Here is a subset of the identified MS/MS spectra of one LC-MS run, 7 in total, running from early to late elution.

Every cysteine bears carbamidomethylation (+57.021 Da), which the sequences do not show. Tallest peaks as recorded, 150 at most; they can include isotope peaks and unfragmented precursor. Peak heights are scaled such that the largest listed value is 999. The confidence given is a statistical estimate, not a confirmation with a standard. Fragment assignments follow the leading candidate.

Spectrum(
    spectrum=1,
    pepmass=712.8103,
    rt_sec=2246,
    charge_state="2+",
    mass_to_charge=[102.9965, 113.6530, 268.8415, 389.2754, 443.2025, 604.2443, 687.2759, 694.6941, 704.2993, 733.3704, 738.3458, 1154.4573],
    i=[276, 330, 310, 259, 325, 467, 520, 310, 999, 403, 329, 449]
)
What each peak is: b4 443.2025, b6 687.2759, prec-17^2 704.2993, y7 738.3458, y11 1154.4573
Candidates:
1. NRGDEDAGSFSNR (prob. 0.90)

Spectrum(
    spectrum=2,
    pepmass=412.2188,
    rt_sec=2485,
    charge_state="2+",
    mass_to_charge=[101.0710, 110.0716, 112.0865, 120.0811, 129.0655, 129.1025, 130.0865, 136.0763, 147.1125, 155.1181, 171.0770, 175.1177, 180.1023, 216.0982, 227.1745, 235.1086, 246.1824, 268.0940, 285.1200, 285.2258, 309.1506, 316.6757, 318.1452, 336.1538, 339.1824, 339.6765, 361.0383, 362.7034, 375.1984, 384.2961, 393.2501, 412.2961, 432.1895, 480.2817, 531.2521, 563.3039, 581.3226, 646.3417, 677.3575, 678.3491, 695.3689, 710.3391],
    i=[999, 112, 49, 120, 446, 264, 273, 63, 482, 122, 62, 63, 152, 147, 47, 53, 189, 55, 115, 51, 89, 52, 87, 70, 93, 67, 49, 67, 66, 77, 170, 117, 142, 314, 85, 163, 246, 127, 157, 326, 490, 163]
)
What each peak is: a2 101.0710, imm F 120.0811, b2 129.0655, y1-18 129.1025, y1-17 130.0865, y1 147.1125, NT internal 216.0982, SF internal 235.1086, y2 246.1824, TSF-18 internal 318.1452, TSF internal 336.1538, y6-18^2 339.1824, y6-17^2 339.6765, y7-17^2 375.1984, y3 393.2501, y4 480.2817, y5 581.3226, y6-18 677.3575, y6-17 678.3491, y6 695.3689
Candidates:
1. GANTSFVK (prob. 0.99)

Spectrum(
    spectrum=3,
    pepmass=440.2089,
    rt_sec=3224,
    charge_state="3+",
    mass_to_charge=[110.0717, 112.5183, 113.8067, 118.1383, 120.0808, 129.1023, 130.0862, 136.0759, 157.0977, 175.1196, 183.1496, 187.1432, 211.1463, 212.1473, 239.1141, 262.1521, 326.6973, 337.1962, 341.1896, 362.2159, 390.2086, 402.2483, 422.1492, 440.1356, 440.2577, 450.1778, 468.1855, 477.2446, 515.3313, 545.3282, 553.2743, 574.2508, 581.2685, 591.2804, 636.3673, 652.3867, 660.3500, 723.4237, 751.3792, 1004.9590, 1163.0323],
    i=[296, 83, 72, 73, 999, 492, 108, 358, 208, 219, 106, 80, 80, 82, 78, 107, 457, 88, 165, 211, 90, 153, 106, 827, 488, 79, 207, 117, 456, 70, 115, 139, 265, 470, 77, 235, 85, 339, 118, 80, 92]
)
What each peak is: imm H 110.0717, imm F 120.0808, y1 175.1196, b2 239.1141, y2 262.1521, y3 390.2086, b4-18 450.1778, b4 468.1855, y4 477.2446, a5 553.2743, b5 581.2685, y5 591.2804
Candidates:
1. HTDNLFNSQSR (prob. 0.99)

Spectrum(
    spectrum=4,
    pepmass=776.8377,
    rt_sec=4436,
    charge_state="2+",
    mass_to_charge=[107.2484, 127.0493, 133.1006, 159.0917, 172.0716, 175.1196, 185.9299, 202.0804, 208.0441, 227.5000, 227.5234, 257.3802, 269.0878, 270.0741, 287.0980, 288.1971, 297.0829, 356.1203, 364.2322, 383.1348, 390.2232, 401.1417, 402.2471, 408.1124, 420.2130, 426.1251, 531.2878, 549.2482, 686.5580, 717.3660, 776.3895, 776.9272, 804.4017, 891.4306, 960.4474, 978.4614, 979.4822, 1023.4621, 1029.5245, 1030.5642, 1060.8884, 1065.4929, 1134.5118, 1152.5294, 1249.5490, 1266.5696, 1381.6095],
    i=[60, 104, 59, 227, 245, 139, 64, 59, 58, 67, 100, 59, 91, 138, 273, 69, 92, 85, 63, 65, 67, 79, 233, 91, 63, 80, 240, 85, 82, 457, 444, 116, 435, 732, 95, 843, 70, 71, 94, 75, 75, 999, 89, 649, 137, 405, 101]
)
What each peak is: imm W 159.0917, b2 172.0716, y1 175.1196, NS internal 202.0804, b3-18 269.0878, b3-17 270.0741, b3 287.0980, b4-18 383.1348, b4 401.1417, y3 402.2471, y4 531.2878, y5 717.3660, y6 804.4017, y7 891.4306, y8-18 960.4474, y8 978.4614, y9 1065.4929, y10-18 1134.5118, y10 1152.5294, y11-17 1249.5490, y11 1266.5696, y12 1381.6095
Candidates:
1. NGDNSSSSSWENIR (prob. 0.99)

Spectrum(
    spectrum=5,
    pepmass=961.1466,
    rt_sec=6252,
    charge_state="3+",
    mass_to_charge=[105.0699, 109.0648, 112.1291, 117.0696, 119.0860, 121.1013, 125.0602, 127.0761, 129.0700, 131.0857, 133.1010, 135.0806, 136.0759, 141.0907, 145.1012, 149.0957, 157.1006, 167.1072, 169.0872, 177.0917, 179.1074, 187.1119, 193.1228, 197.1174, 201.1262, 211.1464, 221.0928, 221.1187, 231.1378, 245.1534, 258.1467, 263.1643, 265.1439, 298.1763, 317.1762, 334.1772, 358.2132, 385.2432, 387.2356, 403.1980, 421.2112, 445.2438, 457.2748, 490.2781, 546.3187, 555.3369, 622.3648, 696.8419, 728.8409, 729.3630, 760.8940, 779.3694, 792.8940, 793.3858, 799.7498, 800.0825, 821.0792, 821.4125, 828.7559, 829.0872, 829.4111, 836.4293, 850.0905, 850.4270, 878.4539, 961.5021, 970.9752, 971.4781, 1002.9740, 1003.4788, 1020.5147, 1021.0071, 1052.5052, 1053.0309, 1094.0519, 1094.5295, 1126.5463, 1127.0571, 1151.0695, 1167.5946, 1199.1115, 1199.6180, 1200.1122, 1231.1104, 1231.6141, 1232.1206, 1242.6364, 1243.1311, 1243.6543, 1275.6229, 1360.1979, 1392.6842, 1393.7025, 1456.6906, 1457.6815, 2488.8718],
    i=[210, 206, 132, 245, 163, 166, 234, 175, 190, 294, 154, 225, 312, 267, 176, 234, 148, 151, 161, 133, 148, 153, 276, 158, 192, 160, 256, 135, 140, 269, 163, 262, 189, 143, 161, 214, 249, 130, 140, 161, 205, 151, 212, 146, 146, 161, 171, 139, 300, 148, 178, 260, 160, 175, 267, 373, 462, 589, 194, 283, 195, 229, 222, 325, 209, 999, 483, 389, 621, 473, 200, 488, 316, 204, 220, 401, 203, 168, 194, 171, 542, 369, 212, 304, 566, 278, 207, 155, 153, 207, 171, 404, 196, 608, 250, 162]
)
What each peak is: imm Y 136.0759, b2 221.0928, GIS internal 258.1467, ISP internal 298.1763, b3 334.1772, PLF internal 358.2132, b4-18 403.1980, b4 421.2112, SPLF internal 445.2438, y12^2 728.8409, y13-64^2 760.8940, y6 779.3694, y13^2 792.8940, y22^3 850.0905, y22^3 iso1 850.4270, y7 878.4539, y17-64^2 970.9752, y17-64^2 iso1 971.4781, y17^2 1002.9740, y17^2 iso1 1003.4788, y18-64^2 1020.5147, y18^2 1052.5052, y9-17 1126.5463, y21-64^2 1199.1115, y21-64^2 iso1 1199.6180, y21-64^2 iso2 1200.1122, y21^2 1231.1104, y21^2 iso1 1231.6141, y21^2 iso2 1232.1206, y12-64 1392.6842, y12 1456.6906, y12 iso1 1457.6815
Candidates:
1. YGISPLFVSM[Oxidation]VSKPSEQHVQIM[Oxidation]ESR (prob. 0.90)

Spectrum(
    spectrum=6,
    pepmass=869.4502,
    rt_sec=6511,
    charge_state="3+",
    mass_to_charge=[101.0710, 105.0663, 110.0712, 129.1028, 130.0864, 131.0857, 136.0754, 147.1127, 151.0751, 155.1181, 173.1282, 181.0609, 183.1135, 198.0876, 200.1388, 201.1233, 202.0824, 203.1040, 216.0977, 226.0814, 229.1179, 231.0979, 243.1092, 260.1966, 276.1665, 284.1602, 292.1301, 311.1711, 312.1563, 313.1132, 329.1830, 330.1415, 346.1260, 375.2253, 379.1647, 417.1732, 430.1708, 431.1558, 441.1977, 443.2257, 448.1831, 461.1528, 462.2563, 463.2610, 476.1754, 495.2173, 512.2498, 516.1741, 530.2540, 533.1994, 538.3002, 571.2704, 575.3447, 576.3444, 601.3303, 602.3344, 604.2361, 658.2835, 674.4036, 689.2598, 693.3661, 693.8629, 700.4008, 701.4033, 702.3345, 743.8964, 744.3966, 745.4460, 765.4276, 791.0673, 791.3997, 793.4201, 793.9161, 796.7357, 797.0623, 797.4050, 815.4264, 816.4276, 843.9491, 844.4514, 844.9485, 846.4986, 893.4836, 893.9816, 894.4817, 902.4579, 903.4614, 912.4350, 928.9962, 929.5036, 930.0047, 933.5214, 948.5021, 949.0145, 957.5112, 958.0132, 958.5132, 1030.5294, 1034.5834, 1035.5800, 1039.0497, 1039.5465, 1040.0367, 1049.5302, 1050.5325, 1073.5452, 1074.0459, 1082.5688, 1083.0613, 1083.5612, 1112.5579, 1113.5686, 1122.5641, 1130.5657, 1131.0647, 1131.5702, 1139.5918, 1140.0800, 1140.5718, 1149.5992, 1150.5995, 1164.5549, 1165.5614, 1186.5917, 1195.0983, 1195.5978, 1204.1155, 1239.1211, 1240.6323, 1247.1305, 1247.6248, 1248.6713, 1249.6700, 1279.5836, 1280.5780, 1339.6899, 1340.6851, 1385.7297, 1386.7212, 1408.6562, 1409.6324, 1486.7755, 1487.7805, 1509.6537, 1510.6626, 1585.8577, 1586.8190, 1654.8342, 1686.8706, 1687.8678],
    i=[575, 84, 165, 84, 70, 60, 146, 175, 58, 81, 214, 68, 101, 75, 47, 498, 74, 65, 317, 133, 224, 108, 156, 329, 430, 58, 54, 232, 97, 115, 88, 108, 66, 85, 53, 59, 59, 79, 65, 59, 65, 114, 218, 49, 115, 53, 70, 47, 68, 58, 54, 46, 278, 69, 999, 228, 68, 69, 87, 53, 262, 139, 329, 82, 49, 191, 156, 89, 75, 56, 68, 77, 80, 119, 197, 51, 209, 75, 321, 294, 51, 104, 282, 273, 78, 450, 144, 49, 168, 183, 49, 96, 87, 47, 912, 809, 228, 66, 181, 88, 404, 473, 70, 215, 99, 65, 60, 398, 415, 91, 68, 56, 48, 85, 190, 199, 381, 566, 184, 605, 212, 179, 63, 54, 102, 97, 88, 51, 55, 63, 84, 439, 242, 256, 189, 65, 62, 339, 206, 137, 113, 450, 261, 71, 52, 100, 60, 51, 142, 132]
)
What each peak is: imm Q 101.0710, imm H 110.0712, y1-18 129.1028, y1-17 130.0864, imm Y 136.0754, y1 147.1127, a2 173.1282, b2-18 183.1135, SQ-18 internal 198.0876, b2 201.1233, NS internal 202.0824, SQ internal 216.0977, DL internal 229.1179, QN internal 243.1092, y2 260.1966, YGA internal 292.1301, b3-18 311.1711, b3-17 312.1563, b3 329.1830, SQN internal 330.1415, y3 375.2253, SYGA internal 379.1647, SQNS internal 417.1732, b4 443.2257, y4 462.2563, y4 iso1 463.2610, b5-18 512.2498, b5 530.2540, y5 575.3447, y5 iso1 576.3444, y6 674.4036, y13^2 693.3661, y13^2 iso1 693.8629, y14^2 743.8964, y14^2 iso1 744.3966, y7 745.4460, y15^2 793.4201, y15^2 iso1 793.9161, y16^2 843.9491, y16^2 iso1 844.4514, y16^2 iso2 844.9485, y8 846.4986, y17^2 893.4836, y17^2 iso1 893.9816, y17^2 iso2 894.4817, y18^2 928.9962, y18^2 iso1 929.5036, y18^2 iso2 930.0047, y9 933.5214, y19-18^2 948.5021, y19^2 957.5112, y19^2 iso1 958.0132, y19^2 iso2 958.5132, y20-17^2 1030.5294, y10 1034.5834, y10 iso1 1035.5800, y20^2 1039.0497, y20^2 iso1 1039.5465, y21-18^2 1073.5452, y21-18^2 iso1 1074.0459, y21^2 1082.5688, y21^2 iso1 1083.0613, y21^2 iso2 1083.5612, y22-18^2 1130.5657, y22-17^2 1131.0647, y22-17^2 iso1 1131.5702, y22^2 1139.5918, y11 1149.5992, y11 iso1 1150.5995, y23-17^2 1195.0983, y23-17^2 iso1 1195.5978, y24^2 1247.1305, y24^2 iso1 1247.6248, y12 1248.6713, y12 iso1 1249.6700, y13 1385.7297, y13 iso1 1386.7212, y14 1486.7755, y14 iso1 1487.7805, y15 1585.8577, y16 1686.8706, y16 iso1 1687.8678
Candidates:
1. LSQNSYGAVTVTHVDTSTAVLSDLK (prob. 0.99)

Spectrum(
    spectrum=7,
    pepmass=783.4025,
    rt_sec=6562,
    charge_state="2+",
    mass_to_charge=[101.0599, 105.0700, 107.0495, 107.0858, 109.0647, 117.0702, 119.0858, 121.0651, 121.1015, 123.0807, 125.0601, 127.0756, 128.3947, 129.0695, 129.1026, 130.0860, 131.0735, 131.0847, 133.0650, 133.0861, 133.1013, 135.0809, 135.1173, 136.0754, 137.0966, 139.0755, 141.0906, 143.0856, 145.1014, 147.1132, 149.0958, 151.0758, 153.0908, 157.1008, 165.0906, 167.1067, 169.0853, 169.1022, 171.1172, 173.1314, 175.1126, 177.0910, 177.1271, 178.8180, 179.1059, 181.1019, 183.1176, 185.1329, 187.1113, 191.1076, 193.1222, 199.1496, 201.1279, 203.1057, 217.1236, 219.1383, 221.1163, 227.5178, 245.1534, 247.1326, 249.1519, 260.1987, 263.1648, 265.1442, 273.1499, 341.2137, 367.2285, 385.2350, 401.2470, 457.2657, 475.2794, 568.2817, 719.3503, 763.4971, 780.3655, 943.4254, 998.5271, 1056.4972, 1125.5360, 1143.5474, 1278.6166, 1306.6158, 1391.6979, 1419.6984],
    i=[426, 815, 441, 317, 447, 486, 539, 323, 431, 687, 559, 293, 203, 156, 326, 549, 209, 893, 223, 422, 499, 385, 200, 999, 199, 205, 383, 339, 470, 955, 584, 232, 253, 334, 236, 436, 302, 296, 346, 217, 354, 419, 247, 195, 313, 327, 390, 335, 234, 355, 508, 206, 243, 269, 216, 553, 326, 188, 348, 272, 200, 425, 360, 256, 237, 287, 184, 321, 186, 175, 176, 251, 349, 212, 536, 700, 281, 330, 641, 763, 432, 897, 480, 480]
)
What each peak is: y1-18 129.1026, y1-17 130.0860, imm Y 136.0754, y1 147.1132, y2 260.1987, b5 568.2817, b7 780.3655, b8 943.4254, y8 998.5271, b9 1056.4972, b10-18 1125.5360, b10 1143.5474, a11 1278.6166, b11 1306.6158, a12 1391.6979, b12 1419.6984
Candidates:
1. [Gln->pyro-Glu]-QSNVRPDYLSYLK (prob. 0.99)

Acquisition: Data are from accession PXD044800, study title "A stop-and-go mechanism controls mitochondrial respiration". This one is from Saccharomyces cerevisiae. Mitochondria solubilised in digitonin for blue-native PAGE slices, or in Laemmli buffer for SDS-PAGE sections; in-gel tryptic digestion; nano-LC C18 reversed phase; Orbitrap Exploris 480, positive mode, data-dependent HCD MS/MS, label-free. Proteins were digested with trypsin. Instrument: Orbitrap Exploris 480.